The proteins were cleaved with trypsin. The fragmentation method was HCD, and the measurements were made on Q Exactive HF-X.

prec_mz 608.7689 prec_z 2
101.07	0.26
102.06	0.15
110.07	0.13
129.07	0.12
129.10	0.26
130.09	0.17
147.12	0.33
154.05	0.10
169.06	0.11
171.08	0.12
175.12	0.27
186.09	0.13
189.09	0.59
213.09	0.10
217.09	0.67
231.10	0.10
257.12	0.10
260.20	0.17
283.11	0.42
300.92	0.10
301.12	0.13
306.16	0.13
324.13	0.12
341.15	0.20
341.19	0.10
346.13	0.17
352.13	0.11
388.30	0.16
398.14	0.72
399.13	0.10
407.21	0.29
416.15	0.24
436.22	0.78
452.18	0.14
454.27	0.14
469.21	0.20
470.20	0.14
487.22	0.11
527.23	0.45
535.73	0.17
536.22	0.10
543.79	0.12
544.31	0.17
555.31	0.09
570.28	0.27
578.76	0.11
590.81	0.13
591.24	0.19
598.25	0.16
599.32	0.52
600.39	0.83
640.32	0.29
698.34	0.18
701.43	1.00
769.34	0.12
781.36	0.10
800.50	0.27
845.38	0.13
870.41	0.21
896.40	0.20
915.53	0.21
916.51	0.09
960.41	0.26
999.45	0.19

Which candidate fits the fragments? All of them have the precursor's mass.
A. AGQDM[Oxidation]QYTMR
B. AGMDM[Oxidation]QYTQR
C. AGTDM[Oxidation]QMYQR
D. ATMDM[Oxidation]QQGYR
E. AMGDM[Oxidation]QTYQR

A, i.e. AGQDM[Oxidation]QYTMR.

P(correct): 0.99
Ions assigned: y3 = 407.21 | y4 = 570.28 | y1 = 175.12 | a2 = 101.07 | y7 = 960.41 | y7-CH4SO = 896.40 | y5 = 698.34 | y8-H2O++ = 535.73 | y6 = 845.38 | y2 = 306.16 | b2 = 129.07 | b3 = 257.12 | y8-NH3++ = 536.22
Looks chimeric with: EGNDVTPDKLK (2+, m/z 608.33): y1 = 147.12 | y2 = 260.20 | y3 = 388.30 | b4 = 416.15 | y6 = 701.43 | y7 = 800.50 | y8 = 915.53